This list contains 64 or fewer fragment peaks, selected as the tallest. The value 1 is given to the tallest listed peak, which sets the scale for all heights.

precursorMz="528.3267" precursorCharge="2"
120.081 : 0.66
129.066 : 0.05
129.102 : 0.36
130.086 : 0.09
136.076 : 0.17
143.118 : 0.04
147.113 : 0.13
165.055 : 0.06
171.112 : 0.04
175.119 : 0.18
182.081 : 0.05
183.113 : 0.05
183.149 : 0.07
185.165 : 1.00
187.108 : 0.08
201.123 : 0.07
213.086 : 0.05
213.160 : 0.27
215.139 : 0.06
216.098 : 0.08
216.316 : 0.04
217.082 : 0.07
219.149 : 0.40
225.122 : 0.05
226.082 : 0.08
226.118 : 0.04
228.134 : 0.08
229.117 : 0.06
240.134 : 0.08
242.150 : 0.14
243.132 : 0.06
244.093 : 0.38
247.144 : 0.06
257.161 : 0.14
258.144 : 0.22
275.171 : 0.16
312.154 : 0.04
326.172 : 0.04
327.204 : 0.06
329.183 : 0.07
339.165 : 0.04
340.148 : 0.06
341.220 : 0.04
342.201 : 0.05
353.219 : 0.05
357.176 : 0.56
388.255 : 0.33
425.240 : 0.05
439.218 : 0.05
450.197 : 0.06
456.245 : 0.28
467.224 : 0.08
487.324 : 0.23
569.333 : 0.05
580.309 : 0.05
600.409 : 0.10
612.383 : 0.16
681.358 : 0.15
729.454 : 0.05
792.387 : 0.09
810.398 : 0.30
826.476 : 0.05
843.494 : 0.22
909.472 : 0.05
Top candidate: VINEIVLQK (prob. 99%)
Elemental formula: C48H86N12O14
Mass error: +0.2 ppm
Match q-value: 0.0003
Neutral mass: 1054.639 Da
Residues whose order the peaks leave open: V1-I2
Matched peaks:
120.081 : 0.66 = none
129.066 : 0.05 = none
129.102 : 0.36 = y1-H2O
130.086 : 0.09 = y1-NH3
136.076 : 0.17 = none
143.118 : 0.04 = none
147.113 : 0.13 = y1
165.055 : 0.06 = none
171.112 : 0.04 = none
175.119 : 0.18 = none
182.081 : 0.05 = none
183.113 : 0.05 = none
183.149 : 0.07 = none
185.165 : 1.00 = a2
187.108 : 0.08 = none
201.123 : 0.07 = none
213.086 : 0.05 = none
213.160 : 0.27 = b2
215.139 : 0.06 = none
216.098 : 0.08 = none
216.316 : 0.04 = none
217.082 : 0.07 = none
219.149 : 0.40 = none
225.122 : 0.05 = none
226.082 : 0.08 = none
226.118 : 0.04 = none
228.134 : 0.08 = none
229.117 : 0.06 = none
240.134 : 0.08 = none
242.150 : 0.14 = none
243.132 : 0.06 = none
244.093 : 0.38 = none
247.144 : 0.06 = none
257.161 : 0.14 = y2-H2O
258.144 : 0.22 = y2-NH3
275.171 : 0.16 = y2
312.154 : 0.04 = none
326.172 : 0.04 = none
327.204 : 0.06 = b3
329.183 : 0.07 = none
339.165 : 0.04 = int. INE-H2O
340.148 : 0.06 = none
341.220 : 0.04 = int. VLQ
342.201 : 0.05 = int. EIV
353.219 : 0.05 = none
357.176 : 0.56 = int. INE
388.255 : 0.33 = y3
425.240 : 0.05 = none
439.218 : 0.05 = b4-NH3
450.197 : 0.06 = none
456.245 : 0.28 = b4
467.224 : 0.08 = none
487.324 : 0.23 = y4
569.333 : 0.05 = b5
580.309 : 0.05 = none
600.409 : 0.10 = y5
612.383 : 0.16 = none
681.358 : 0.15 = none
729.454 : 0.05 = y6
792.387 : 0.09 = none
810.398 : 0.30 = none
826.476 : 0.05 = none
843.494 : 0.22 = y7
909.472 : 0.05 = none
Probably mixed in: FVETLYER [z=2] - y1 175.119, b2 247.144, y3 467.224, y4 580.309, y5 681.358, y6 810.398, y7 909.472

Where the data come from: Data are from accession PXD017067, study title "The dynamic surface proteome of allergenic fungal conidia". The study profiles surface-exposed and secreted proteins of allergenic fungal conidia by trypsin shaving, comparing the Aspergillus fumigatus surface proteome across growth temperatures and germination stages, and extends the comparison to Alternaria alternata, Penicillium rubens and Cladosporium herbarum. The sample: organism: Alternaria alternata; material: resting conidia. Cleavage enzyme: trypsin. Source instrument: Q Exactive.